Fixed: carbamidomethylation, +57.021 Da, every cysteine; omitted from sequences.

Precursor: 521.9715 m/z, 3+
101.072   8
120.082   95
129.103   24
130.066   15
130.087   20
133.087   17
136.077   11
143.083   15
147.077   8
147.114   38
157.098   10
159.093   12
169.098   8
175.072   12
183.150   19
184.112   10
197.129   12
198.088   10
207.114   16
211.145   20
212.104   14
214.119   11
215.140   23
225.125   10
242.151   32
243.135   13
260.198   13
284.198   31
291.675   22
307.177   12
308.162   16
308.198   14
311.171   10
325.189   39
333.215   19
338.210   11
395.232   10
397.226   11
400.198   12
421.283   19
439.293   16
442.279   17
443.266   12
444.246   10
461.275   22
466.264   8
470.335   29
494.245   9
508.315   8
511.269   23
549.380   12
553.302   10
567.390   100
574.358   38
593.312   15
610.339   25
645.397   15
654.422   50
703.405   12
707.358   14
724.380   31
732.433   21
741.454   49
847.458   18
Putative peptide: NPIWVNVSSPPLLK, high, 99%
Mods: none; Chemical formula: C74H118N18O19; Monoisotopic mass: 1562.8821 Da; Mass error: +6.8 ppm; Intensity explained: 54%; Source protein: Aldo-keto reductase family 1 member D1 (AKR1D1, P51857); Residues: 227-240; Neutral mass: 1562.893 Da
Annotated peaks: 129.10 [y1-H2O] | 130.09 [y1-NH3] | 147.08 [SS-CO internal] | 147.11 [y1] | 159.09 [imm(W)] | 175.07 [SS internal] | 183.15 [PI-CO internal] | 211.15 [PI internal] | 212.10 [b2] | 214.12 [VN internal] | 260.20 [y2] | 284.20 [y5++] | 307.18 [b3-H2O] | 308.16 [b3-NH3] | 308.20 [PPL internal] | 325.19 [b3] | 395.23 [SPPL internal] | 397.23 [PIW internal] | 400.20 [WVN internal] | 421.28 [PPLL internal] | 470.34 [y4] | 494.25 [b4-NH3] | 511.27 [b4] | 567.39 [y5] | 593.31 [b5-NH3] | 610.34 [b5] | 654.42 [y6] | 707.36 [b6-NH3] | 724.38 [b6] | 741.45 [y7]

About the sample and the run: The sample was sourced from Homo sapiens. The digest was prepared with trypsin. Fragment ions were generated by HCD.